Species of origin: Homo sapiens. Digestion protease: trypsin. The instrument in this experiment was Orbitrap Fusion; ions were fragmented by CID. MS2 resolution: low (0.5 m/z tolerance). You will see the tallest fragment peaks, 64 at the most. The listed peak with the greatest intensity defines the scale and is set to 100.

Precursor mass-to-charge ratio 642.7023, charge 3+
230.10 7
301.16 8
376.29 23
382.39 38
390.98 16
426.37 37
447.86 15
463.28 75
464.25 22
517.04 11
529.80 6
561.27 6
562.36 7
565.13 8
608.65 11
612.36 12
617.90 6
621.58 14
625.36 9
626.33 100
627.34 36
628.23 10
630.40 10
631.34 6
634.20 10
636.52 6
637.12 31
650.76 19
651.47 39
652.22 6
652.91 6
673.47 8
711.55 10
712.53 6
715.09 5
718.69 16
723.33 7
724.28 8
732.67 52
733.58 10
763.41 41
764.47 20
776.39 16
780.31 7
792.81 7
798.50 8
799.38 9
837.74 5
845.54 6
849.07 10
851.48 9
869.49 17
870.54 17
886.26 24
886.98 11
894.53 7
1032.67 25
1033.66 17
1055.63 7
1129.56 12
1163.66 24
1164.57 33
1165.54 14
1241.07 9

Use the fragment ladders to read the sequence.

The precursor at m/z 642.7023 with charge 3+ has a neutral mass of 1925.085 Da.

Beginning at water plus a proton (19.018), read the y ions from the C-terminus:
y1 376.29: +357.27 = K(+229.16)
y2 463.28: +86.99 = S
y3 626.33: +163.05 = Y
y4 763.41: +137.08 = H
y5 894.53: +131.12 = M
Final y -> MH+: 1031.56 = an open gap

In the b series, reading runs from the N-terminus and begins at a proton (1.007):
b ion 612.36: +611.35 = an open gap
b ion 711.55: +99.19 = V
b ion 798.50: +86.95 = S
b ion 869.49: +70.99 = A
b ion 1032.67: +163.18 = Y
b ion 1163.66: +130.99 = M

Sequence with mass gaps: [611.35 Da]VSAYMHYSK[TMT6plex].

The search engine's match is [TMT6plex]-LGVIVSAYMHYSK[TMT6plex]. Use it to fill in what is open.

611.35 = [TMT6plex]-LGVI (calculated 611.421)
Peptide mass: 1925.085 Da (calculated).

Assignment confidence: 0.99
Peak assignments: 376.29: y1, 382.39: y4^2, 390.98: b6-H2O^2, 426.37: b7-H2O^2, 447.86: y5^2, 463.28: y2, 464.25: y2 13C, 517.04: b8^2, 565.13: y7^2, 608.65: y8^2, 612.36: b4, 626.33: y3, 627.34: y3 13C, 650.76: b10^2, 711.55: b5, 723.33: b11-H2O^2, 732.67: b11^2, 763.41: y4, 764.47: y4 13C, 776.39: b12^2, 798.50: b6, 869.49: b7, 894.53: y5, 1032.67: b8, 1033.66: b8 13C, 1163.66: b9